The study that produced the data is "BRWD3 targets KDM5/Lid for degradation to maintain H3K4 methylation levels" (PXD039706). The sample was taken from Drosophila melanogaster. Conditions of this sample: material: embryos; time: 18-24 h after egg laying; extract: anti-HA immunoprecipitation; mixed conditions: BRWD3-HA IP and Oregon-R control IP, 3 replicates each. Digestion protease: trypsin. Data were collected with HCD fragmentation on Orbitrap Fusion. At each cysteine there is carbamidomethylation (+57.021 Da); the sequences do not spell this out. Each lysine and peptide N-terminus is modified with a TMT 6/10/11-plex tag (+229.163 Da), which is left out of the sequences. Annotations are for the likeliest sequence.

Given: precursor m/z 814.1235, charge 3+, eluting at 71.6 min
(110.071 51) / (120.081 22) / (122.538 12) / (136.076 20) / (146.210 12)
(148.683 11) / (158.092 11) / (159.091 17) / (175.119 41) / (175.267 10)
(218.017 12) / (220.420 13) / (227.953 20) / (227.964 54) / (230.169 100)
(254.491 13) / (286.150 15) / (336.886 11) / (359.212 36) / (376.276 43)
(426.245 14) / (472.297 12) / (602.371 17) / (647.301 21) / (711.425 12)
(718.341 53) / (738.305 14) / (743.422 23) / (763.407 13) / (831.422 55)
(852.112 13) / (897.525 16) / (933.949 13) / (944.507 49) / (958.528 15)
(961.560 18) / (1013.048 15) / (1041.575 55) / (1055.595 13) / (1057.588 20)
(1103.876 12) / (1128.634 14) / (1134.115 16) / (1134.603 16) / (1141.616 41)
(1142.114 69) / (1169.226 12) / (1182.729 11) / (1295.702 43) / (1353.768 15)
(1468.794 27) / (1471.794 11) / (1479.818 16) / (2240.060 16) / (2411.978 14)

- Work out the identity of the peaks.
  158.092 is y1-NH3 | 175.119 is y1 | 230.169 is tag ion | 286.150 is y2-NH3 | 359.212 is b1 | 426.245 is internal APTR | 647.301 is b3 | 718.341 is b4 | 831.422 is b5 | 897.525 is y16^2 | 944.507 is b6 | 958.528 is y8 | 961.560 is y17^2 | 1013.048 is b16^2 | 1041.575 is y18^2 | 1057.588 is b7 | 1128.634 is b8 | 1295.702 is y11-NH3 | 1479.818 is y13-NH3

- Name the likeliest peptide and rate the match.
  {"ECQALILAPTRELATQIQR": 0.99}

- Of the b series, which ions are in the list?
  b1, b3, b4, b5, b6, b7, b8 and b16.

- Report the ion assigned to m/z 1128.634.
  m/z 1128.634 = b8; the first 8 residues (ECQALILA), charge 1+.

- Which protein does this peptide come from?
  Eukaryotic initiation factor 4A (eIF4A, Q02748), residues 98 to 116; the same sequence is also encoded elsewhere (other genes: 1).